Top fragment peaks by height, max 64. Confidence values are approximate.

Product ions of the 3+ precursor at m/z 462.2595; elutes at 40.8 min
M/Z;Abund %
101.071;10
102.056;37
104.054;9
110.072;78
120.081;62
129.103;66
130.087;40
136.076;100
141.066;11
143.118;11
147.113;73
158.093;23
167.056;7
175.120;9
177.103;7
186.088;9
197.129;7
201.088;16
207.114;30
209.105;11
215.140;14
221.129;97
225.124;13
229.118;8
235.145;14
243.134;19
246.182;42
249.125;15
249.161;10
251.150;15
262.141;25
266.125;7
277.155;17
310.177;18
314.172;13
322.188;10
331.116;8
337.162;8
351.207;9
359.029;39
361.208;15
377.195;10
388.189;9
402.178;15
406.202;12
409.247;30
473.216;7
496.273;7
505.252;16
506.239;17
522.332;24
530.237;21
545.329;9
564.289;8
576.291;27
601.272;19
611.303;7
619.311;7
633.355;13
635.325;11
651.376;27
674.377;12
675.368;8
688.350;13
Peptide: NALHAGAVELYVK, probability 99%
Mods: none | Chemical formula: C63H101N17O18 | Calculated monoisotopic mass: 1383.7510 Da | Neutral mass: 1383.757 Da | Stretches of unproven order: N1-A2, L3-G6
Peaks accounted for: 102.06 -> immonium E | 110.07 -> immonium H | 129.10 -> y1-H2O | 130.09 -> y1-NH3 | 136.08 -> immonium Y | 147.11 -> y1 | 158.09 -> a2 | 186.09 -> b2 | 246.18 -> y2 | 266.13 -> HAG internal | 322.19 -> ALH internal | 337.16 -> HAGA internal | 388.19 -> ELY-H2O internal | 406.20 -> ELY internal | 409.25 -> y3 | 522.33 -> y4 | 564.29 -> b6 | 635.33 -> b7 | 651.38 -> y5

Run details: Recorded for this sample: material: cell pellet. Proteolysis: trypsin. MS/MS acquired on Q Exactive.